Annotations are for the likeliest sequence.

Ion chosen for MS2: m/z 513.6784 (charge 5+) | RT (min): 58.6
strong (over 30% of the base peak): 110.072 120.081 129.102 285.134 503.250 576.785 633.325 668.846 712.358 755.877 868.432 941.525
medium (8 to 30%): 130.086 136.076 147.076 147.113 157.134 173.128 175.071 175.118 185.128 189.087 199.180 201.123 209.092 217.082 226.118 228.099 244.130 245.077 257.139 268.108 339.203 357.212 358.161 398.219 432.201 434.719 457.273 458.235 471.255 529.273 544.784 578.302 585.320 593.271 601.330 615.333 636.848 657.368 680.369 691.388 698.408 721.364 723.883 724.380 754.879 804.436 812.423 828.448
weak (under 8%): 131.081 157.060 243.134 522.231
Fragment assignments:
175.118  y1 +R
522.231  y4 +AM(+15.99)E
593.271  y5 +A
721.364  y6 +K
868.432  y7 +F
434.719  y7^2
503.250  y8^2 +H
576.785  y9^2 +F
633.325  y10^2 +I
668.846  y11^2 +A
712.358  y12^2 +S
755.877  y13^2 +S
812.423  y14^2 +I
244.130  b2 +DK
357.212  b3 +L
828.448  b7
941.525  b8 +L
615.333  b16^3
458.235  y4-CH4SO
529.273  y5-CH4SO
657.368  y6-CH4SO
804.436  y7-CH4SO
544.784  y9-CH4SO^2
601.330  y10-CH4SO^2
636.848  y11-CH4SO^2
226.118  b2-H2O
339.203  b3-H2O
147.076  int(SS-CO)
157.060  int(SS-H2O)
157.134  int(AI-CO)
173.128  int(IS-CO)
175.071  int(SS)
185.128  int(AI)
201.123  int(IS)
217.082  int(DE-CO)
243.134  int(EL)
245.077  int(DE)
257.139  int(FH-CO)
285.134  int(FH)
358.161  int(DEL)
398.219  int(IFH)
432.201  int(FHF)
110.072  imm(H)
120.081  imm(F)
Best hit: DKLKVDELISSAIFHFKAAM(+15.99)ER
P(correct): 99%
PTMs: oxidation on M20
Molecular formula: C115H186N30O34S
Intensity explained: 71%
Backbone bonds with an ion: 15 of 21
From protein: Interferon-induced protein with tetratricopeptide repeats 5 (IFIT5, Q13325)
Residues: 312-333
Organism: Homo sapiens
Neutral mass: 2563.356 Da
Residues whose order the peaks leave open: D1-K2, K4-E7, A19-E21

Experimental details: Organism(s): Homo sapiens. The protein sample was treated with trypsin for digestion. The method of fragmentation was HCD.